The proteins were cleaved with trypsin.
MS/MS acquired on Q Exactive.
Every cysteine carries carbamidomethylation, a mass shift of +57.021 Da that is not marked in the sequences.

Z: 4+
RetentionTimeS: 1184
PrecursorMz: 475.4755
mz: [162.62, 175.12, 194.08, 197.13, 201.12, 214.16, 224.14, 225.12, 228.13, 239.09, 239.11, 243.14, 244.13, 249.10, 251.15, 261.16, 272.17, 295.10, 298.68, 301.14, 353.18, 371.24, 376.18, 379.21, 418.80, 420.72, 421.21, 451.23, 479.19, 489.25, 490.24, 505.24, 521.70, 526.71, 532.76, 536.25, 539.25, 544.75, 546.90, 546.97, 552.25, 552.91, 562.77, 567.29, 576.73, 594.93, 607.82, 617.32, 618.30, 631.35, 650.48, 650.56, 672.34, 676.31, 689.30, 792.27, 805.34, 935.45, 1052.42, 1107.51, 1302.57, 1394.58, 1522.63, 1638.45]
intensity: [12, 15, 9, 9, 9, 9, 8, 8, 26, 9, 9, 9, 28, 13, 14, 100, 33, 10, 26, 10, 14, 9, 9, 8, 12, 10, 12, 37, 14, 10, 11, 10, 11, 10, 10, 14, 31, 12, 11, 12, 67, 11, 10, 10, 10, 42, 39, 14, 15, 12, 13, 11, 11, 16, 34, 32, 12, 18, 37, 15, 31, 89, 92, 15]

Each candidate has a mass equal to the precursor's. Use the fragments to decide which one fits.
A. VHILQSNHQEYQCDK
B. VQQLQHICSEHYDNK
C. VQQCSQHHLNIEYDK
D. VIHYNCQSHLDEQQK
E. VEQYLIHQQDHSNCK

B, namely VQQLQHICSEHYDNK. Count the b and y ions that match: 0 for A, 9 for B, 1 for C, 0 for D and 0 for E.

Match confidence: 0.99
Identified fragments:
261.16: y2
376.18: y3
539.25: y4
676.31: y5
805.34: y6
1052.42: y8
526.71: y8++
1302.57: y10
228.13: b2
243.14: y2-H2O
244.13: y2-NH3
379.21: int LQH